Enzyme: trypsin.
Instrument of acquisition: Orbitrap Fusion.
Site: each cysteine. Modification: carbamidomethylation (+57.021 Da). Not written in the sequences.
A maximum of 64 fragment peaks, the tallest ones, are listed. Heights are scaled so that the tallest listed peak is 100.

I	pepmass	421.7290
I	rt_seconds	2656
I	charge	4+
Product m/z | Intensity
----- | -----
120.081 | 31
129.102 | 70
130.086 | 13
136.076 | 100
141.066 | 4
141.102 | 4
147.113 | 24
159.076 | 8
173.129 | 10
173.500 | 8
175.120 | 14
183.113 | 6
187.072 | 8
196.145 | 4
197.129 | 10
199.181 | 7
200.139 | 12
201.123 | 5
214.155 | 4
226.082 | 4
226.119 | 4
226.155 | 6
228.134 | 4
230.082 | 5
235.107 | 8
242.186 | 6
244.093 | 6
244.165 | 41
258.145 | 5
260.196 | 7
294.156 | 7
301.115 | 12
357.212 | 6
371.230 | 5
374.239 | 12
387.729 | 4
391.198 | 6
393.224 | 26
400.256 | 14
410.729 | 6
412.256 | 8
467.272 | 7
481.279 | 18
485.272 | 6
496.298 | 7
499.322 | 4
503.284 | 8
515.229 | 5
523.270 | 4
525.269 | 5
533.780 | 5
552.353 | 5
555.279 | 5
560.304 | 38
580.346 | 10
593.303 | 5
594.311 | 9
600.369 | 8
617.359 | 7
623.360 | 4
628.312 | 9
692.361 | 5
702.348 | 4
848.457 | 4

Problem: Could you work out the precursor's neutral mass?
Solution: Result 1682.887 Da; calc: (m/z − 1.00728) × 4.

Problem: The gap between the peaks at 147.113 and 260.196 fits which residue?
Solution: Peak-to-peak difference 113.083; matches leucine or isoleucine (L/I), residue mass 113.084.

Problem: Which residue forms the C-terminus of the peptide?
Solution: The residue is lysine (K).

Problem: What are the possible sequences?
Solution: IKETVKDFYGENIK
Probability correct: 99%

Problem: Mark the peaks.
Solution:
m/z 120.08: imm. F
m/z 129.10: y_1-18
m/z 130.09: y_1-17
m/z 136.08: imm. Y
m/z 147.11: y_1
m/z 242.19: b_2
m/z 260.20: y_2
m/z 301.12: internal GEN
m/z 357.21: y_3-17
m/z 371.23: b_3
m/z 374.24: y_3
m/z 391.20: internal KDF
m/z 481.28: b_8^2
m/z 485.27: y_4-18
m/z 503.28: y_4
m/z 560.30: y_5